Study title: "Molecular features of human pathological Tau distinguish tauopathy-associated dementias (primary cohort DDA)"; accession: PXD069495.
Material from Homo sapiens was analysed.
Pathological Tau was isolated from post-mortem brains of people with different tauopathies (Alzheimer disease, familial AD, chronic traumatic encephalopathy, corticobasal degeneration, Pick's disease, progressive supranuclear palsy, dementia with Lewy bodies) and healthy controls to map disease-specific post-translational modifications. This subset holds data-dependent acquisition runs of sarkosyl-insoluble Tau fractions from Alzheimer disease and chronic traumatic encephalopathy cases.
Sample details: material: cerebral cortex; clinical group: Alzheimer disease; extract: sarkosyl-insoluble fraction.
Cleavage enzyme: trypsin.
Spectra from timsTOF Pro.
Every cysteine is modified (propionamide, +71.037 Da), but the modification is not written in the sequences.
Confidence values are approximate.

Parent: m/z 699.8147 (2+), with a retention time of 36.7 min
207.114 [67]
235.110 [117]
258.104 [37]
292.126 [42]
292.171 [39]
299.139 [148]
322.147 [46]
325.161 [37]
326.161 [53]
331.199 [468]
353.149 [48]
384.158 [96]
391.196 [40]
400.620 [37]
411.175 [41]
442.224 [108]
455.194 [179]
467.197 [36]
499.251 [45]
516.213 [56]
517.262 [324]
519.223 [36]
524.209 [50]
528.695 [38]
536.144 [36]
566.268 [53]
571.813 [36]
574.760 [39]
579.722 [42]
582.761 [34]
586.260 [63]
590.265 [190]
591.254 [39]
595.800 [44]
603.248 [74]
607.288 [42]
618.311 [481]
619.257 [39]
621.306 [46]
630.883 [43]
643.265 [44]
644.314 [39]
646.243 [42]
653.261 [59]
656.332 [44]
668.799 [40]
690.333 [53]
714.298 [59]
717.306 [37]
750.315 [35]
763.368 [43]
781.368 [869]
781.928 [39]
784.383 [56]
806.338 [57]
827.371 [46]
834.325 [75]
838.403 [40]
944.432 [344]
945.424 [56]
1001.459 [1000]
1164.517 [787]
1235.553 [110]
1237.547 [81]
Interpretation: YAYGYYTGEPSK
Certainty: confident, 99%
Other contenders: none
Formula: C66H87N13O21
Error: +0.6 ppm
Matched intensity: 68%
Bond coverage: 8 of 11
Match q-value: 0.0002
Organism: Homo sapiens
Observed mass: 1397.615 Da
Peptide ends: one end was not made by the enzyme
Peak assignments:
331.20 y3
517.26 y5
618.31 y6
781.37 y7
391.20 y7^2+
944.43 y8
1001.46 y9
1164.52 y10
582.76 y10^2+
1235.55 y11
235.11 b2
455.19 b4
442.22 y4-18
499.25 y5-18
763.37 y7-18
207.11 a2
384.16 internal YGY